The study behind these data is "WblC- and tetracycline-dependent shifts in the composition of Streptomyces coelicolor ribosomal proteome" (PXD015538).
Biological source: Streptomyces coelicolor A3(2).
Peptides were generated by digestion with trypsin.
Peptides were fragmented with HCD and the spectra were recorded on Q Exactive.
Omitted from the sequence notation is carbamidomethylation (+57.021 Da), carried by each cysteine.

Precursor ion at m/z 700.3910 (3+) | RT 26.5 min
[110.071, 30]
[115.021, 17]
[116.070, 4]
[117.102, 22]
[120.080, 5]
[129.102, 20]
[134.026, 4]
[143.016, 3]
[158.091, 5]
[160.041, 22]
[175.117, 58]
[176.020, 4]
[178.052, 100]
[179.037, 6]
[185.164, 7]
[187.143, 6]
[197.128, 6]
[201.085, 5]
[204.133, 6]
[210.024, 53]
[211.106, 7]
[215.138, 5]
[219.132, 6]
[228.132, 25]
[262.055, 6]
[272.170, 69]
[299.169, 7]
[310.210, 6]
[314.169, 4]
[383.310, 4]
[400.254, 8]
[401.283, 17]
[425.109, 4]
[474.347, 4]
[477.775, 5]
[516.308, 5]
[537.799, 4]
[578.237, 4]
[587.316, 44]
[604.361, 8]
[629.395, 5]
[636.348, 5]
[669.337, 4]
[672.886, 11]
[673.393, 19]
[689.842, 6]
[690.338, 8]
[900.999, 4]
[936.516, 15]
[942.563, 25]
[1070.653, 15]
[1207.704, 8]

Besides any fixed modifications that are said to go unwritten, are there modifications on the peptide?
No, none to report.

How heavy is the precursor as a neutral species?
In daltons, 2098.151, from (m/z − 1.00728) × 3.

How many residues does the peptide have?
18 residues long.

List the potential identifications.
VQAEIVDHHKGQKIDILR [99%]

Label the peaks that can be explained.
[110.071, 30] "Imm-H"
[115.021, 17] "?"
[116.070, 4] "?"
[117.102, 22] "?"
[120.080, 5] "?"
[129.102, 20] "?"
[134.026, 4] "?"
[143.016, 3] "?"
[158.091, 5] "y_1-NH3"
[160.041, 22] "?"
[175.117, 58] "y_1"
[176.020, 4] "?"
[178.052, 100] "?"
[179.037, 6] "?"
[185.164, 7] "?"
[187.143, 6] "?"
[197.128, 6] "?"
[201.085, 5] "?"
[204.133, 6] "?"
[210.024, 53] "?"
[211.106, 7] "b_2-NH3"
[215.138, 5] "?"
[219.132, 6] "?"
[228.132, 25] "b_2"
[262.055, 6] "?"
[272.170, 69] "?"
[299.169, 7] "b_3"
[310.210, 6] "?"
[314.169, 4] "internal AEI"
[383.310, 4] "?"
[400.254, 8] "?"
[401.283, 17] "y_3"
[425.109, 4] "?"
[474.347, 4] "?"
[477.775, 5] "?"
[516.308, 5] "y_4"
[537.799, 4] "?"
[578.237, 4] "?"
[587.316, 44] "?"
[604.361, 8] "y_10++"
[629.395, 5] "y_5"
[636.348, 5] "?"
[669.337, 4] "?"
[672.886, 11] "y_11++"
[673.393, 19] "?"
[689.842, 6] "?"
[690.338, 8] "?"
[900.999, 4] "y_15++"
[936.516, 15] "y_16++"
[942.563, 25] "y_8"
[1070.653, 15] "y_9"
[1207.704, 8] "y_10"

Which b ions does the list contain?
b2 and b3.

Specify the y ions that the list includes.
y1, y3, y4, y5, y8, y9, y10, y11, y15 and y16.